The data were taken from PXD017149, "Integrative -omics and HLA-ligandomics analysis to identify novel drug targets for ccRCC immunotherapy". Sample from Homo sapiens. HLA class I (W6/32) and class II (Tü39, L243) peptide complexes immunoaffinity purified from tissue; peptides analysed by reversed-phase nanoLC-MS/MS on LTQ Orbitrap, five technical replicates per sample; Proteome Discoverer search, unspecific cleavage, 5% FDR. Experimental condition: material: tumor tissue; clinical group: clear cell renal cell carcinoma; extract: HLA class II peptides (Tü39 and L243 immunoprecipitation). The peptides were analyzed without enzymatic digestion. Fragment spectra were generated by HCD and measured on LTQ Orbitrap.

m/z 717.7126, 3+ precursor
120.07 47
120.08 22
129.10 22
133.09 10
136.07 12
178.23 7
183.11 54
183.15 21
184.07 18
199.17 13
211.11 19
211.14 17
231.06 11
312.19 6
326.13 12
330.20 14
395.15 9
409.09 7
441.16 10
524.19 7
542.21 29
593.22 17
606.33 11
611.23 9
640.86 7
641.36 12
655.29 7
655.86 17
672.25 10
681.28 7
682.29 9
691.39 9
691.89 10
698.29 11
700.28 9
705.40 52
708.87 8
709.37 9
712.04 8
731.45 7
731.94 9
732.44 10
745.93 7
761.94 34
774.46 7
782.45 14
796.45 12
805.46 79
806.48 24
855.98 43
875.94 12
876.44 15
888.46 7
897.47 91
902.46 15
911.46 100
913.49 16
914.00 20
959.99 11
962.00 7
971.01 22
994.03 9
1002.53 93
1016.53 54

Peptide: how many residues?
The peptide has 19 residues.

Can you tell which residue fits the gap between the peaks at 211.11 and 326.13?
Delta = 115.02; match: aspartate (D) (residue mass 115.03).

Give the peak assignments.
* 120.07 = y1 +T
* 330.20 = y3 +PI
* 782.45 = y7
* 606.33 = y10²⁺ +RWS
* 655.86 = y11²⁺ +V
* 705.40 = y12²⁺ +V
* 761.94 = y13²⁺ +I
* 805.46 = y14²⁺ +S
* 855.98 = y15²⁺ +T
* 913.49 = y16²⁺ +D
* 971.01 = y17²⁺ +D
* 211.11 = b2 +[-17.0265]-QV
* 326.13 = b3 +D
* 441.16 = b4 +D
* 542.21 = b5 +T
* 875.94 = b15²⁺
* 911.46 = b16²⁺ +A
* 959.99 = b17²⁺ +P
* 1016.53 = b18²⁺ +I
* 312.19 = y3-H2O
* 796.45 = y14-H2O²⁺
* 962.00 = y17-H2O²⁺
* 524.19 = b5-H2O
* 611.23 = b6-H2O
* 902.46 = b16-H2O²⁺
* 183.11 = a2
* 712.04 = precursor-NH3³⁺
* 183.15 = int PI-CO
* 211.14 = int PI
* 231.06 = int DD
* 876.44 = b15²⁺ M+1
* 914.00 = y16²⁺ M+1

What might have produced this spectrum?
[-17.0265]-QVDDTSIVVRWSRPQAPIT
Probability correct: 99%

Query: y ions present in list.
y1, y3, y7, y10, y11, y12, y13, y14, y15, y16 and y17.

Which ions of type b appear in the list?
b2, b3, b4, b5, b15, b16, b17 and b18.

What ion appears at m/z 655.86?
The annotation at m/z 655.86 is y11²⁺, which stands for the last 11 residues (VRWSRPQAPIT), charge 2+.

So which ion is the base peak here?
m/z 911.46 is due to b16²⁺, that is, the first 16 residues (QVDDTSIVVRWSRPQA), charge 2+.